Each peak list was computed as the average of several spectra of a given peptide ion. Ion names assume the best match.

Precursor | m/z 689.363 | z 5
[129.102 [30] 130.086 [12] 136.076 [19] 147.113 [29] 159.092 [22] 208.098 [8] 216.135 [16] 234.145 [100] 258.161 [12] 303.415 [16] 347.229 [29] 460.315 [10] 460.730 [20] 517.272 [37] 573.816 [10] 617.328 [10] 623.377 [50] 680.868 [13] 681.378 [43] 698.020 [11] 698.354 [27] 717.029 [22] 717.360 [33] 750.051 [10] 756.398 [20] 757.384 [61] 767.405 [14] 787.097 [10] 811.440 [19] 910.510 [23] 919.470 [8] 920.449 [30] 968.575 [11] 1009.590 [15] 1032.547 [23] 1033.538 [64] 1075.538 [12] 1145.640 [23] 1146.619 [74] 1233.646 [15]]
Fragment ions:
m/z 147.113: y1
m/z 258.161: y7³⁺
m/z 968.575: y9
m/z 698.020: y18³⁺
m/z 717.029: y19³⁺
m/z 750.051: y20³⁺
m/z 698.354: b6
m/z 811.440: b7
m/z 910.510: b8
m/z 1009.590: b9
m/z 129.102: y1-H2O
m/z 130.086: y1-NH3
m/z 159.092: W immonium
m/z 717.360: y19³⁺+i
Candidate peptides:
1. RLQNADLVVWVGPEM(+15.99)EAFM(+15.99)QKPVSKLPEAK (confidence 0.85)
Theoretical neutral mass: 3441.7789 Da; Bonds covered: 10 of 29; Residues whose order the peaks leave open: R1-D6, P13-K21, P22-V23, S24-A29

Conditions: Source organism: Escherichia coli. Fragmentation = HCD.